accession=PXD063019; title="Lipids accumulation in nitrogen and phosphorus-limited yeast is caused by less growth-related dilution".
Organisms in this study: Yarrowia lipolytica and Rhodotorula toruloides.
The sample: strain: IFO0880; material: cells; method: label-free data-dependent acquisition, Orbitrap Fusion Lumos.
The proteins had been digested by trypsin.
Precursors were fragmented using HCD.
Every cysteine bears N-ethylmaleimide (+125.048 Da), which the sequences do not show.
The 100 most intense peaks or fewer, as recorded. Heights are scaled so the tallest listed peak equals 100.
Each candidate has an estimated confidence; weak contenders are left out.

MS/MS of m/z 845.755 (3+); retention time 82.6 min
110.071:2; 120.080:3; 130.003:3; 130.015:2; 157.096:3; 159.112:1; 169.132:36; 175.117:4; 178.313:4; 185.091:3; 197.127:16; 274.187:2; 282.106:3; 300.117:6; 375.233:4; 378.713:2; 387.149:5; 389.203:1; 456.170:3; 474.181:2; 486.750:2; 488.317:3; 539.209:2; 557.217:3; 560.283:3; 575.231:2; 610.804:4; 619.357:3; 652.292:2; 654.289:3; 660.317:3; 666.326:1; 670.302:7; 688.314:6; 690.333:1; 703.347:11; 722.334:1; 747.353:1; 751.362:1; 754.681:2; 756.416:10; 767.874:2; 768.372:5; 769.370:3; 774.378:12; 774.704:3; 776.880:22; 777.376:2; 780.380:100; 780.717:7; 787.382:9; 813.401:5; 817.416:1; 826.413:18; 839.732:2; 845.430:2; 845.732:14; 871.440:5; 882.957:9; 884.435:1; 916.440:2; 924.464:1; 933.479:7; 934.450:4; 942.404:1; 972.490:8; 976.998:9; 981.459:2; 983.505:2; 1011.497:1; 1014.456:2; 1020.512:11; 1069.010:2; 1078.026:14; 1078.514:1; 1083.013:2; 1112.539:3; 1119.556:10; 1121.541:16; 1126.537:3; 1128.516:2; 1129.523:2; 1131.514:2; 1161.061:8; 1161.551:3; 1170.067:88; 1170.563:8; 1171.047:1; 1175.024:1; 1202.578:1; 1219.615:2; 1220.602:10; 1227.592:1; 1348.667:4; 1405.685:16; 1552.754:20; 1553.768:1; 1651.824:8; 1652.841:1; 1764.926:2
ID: PVPSDSSTLVFGQTFTDHMLTVR (0.99)
PTMs: none; Formula: C112H175N29O36S; Explained intensity: 83%; Bonds covered: 22 of 22
Fragment matches: {"110.071": "immonium H", "120.080": "immonium F", "157.096": "int. PS-CO", "169.132": "a2", "175.117": "y1", "185.091": "int. PS", "197.127": "b2", "274.187": "y2", "282.106": "int. PSD-H2O", "300.117": "int. PSD", "375.233": "y3", "378.713": "y6^2", "387.149": "int. PSDS", "389.203": "int. SSTL", "474.181": "int. PSDSS", "486.750": "y8^2", "488.317": "y4", "560.283": "y9^2", "575.231": "int. PSDSST", "610.804": "y10^2", "619.357": "y5", "652.292": "b7-H2O", "666.326": "y11-NH3^2", "670.302": "b7", "703.347": "y12^2", "756.416": "y6", "767.874": "y13-H2O^2", "768.372": "y13-NH3^2", "776.880": "y13^2", "777.376": "y13^2+i", "780.380": "y21^3", "780.717": "y21^3+i", "813.401": "y22^3", "817.416": "y14-H2O^2", "826.413": "y14^2", "871.440": "y7", "882.957": "y15^2", "884.435": "b9", "924.464": "y16-H2O^2", "933.479": "y16^2", "972.490": "y8", "976.998": "y17^2", "983.505": "b10", "1011.497": "y18-H2O^2", "1020.512": "y18^2", "1069.010": "y19-H2O^2", "1078.026": "y19^2", "1112.539": "y20-H2O^2", "1119.556": "y9", "1121.541": "y20^2", "1161.061": "y21-H2O^2", "1170.067": "y21^2", "1170.563": "y21^2+i", "1220.602": "y10", "1348.667": "y11", "1405.685": "y12", "1552.754": "y13", "1553.768": "y13+i", "1651.824": "y14", "1652.841": "y14+i"}